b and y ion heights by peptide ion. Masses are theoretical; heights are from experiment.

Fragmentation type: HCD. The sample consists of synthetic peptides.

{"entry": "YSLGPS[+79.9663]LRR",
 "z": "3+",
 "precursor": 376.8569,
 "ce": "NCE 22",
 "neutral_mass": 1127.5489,
 "ions": [[166.114, 1, "y2^2+"], [175.119, 9, "y1"], [222.656, 22, "y3^2+"], [251.103, 81, "b2"], [306.155, 1, "y4^2+"], [331.220, 2, "y2"], [354.681, 10, "y5^2+"], [383.192, 78, "y6^2+"], [421.208, 2, "b4"], [439.734, 87, "y7^2+"], [444.304, 4, "y3"], [483.250, 100, "y8^2+"], [708.355, 2, "y5"], [765.377, 4, "y6"]]}

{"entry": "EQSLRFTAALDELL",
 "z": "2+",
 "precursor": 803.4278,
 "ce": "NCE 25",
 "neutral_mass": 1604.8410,
 "ions": [[132.102, 4, "y1"], [245.186, 28, "y2"], [258.108, 6, "b2"], [374.229, 3, "y3"], [467.243, 3, "b8^2+"], [489.255, 5, "y4"], [502.762, 10, "b9^2+"], [559.304, 14, "b10^2+"], [602.340, 5, "y5"], [614.326, 4, "b5"], [616.817, 42, "b11^2+"], [681.338, 100, "b12^2+"], [737.880, 25, "b13^2+"], [744.414, 4, "y7"], [761.394, 5, "b6"], [845.461, 3, "y8"], [862.442, 11, "b7"], [933.479, 16, "b8"], [1004.516, 24, "b9"], [1117.600, 31, "b10"], [1232.627, 12, "b11"], [1348.747, 3, "y12"], [1361.670, 32, "b12"]]}

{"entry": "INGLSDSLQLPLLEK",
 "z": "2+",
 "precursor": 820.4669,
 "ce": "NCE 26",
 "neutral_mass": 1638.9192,
 "ions": [[147.113, 8, "y1"], [228.134, 23, "b2"], [276.155, 17, "y2"], [285.156, 60, "b3"], [389.239, 14, "y3"], [398.240, 13, "b4"], [485.272, 2, "b5"], [502.324, 2, "y4"], [599.376, 100, "y5"], [600.299, 3, "b6"], [621.851, 2, "y11^2+"], [678.393, 1, "y12^2+"], [687.331, 5, "b7"], [706.903, 8, "y13^2+"], [712.460, 36, "y6"], [763.925, 8, "y14^2+"], [800.415, 5, "b8"], [840.519, 38, "y7"], [928.473, 14, "b9"], [953.603, 20, "y8"], [1040.635, 31, "y9"], [1041.557, 18, "b10"], [1138.610, 6, "b11"], [1155.662, 34, "y10"], [1242.694, 97, "y11"], [1251.694, 3, "b12"], [1355.778, 8, "y12"], [1364.778, 3, "b13"], [1412.800, 21, "y13"]]}

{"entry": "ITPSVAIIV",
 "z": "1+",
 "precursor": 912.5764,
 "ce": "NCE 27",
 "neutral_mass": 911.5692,
 "ions": [[215.139, 3, "b2"], [231.170, 3, "y2"], [415.292, 1, "y4"], [498.292, 10, "b5"], [514.360, 1, "y5"], [569.329, 76, "b6"], [682.413, 100, "b7"], [698.445, 38, "y7"], [795.497, 36, "b8"], [799.492, 1, "y8"]]}

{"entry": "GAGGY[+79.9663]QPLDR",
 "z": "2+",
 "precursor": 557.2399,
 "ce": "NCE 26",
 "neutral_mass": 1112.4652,
 "ions": [[129.066, 10, "b2"], [175.119, 8, "y1"], [186.087, 6, "b3"], [243.109, 4, "b4"], [290.146, 13, "y2"], [403.230, 3, "y3"], [436.189, 2, "y6^2+"], [464.700, 14, "y7^2+"], [486.138, 29, "b5"], [493.211, 100, "y8^2+"], [500.283, 90, "y4"], [528.729, 14, "y9^2+"], [614.197, 7, "b6"], [628.341, 23, "y5"], [824.334, 2, "b8"], [871.371, 11, "y6"], [928.392, 10, "y7"], [939.361, 1, "b9"], [985.414, 20, "y8"]]}

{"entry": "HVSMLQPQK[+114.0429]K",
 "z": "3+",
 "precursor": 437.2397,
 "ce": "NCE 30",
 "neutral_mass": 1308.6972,
 "ions": [[147.113, 4, "y1"], [237.135, 32, "b2"], [284.649, 3, "b5^2+"], [307.685, 23, "y4^2+"], [324.167, 14, "b3"], [389.251, 27, "y2"], [455.207, 64, "b4"], [517.309, 7, "y3"], [568.291, 48, "b5"], [614.362, 100, "y4"], [696.350, 6, "b6"]]}

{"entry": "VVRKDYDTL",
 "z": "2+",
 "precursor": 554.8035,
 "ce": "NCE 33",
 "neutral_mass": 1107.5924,
 "ions": [[132.102, 21, "y1"], [199.144, 8, "b2"], [233.150, 39, "y2"], [299.687, 6, "b5^2+"], [355.245, 9, "b3"], [381.219, 17, "b6^2+"], [438.732, 52, "b7^2+"], [483.340, 11, "b4"], [489.256, 35, "b8^2+"], [505.269, 5, "y8^2+"], [598.367, 50, "b5"], [761.430, 35, "b6"], [876.457, 100, "b7"], [910.463, 9, "y7"], [977.505, 18, "b8"]]}

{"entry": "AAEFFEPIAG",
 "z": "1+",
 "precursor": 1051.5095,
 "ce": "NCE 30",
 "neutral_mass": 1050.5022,
 "ions": [[143.081, 14, "b2"], [147.076, 3, "y2"], [260.160, 9, "y3"], [272.124, 42, "b3"], [357.213, 100, "y4"], [419.193, 36, "b4"], [486.256, 7, "y5"], [566.261, 22, "b5"], [695.304, 14, "b6"], [792.356, 5, "b7"], [905.440, 4, "b8"], [976.477, 2, "b9"]]}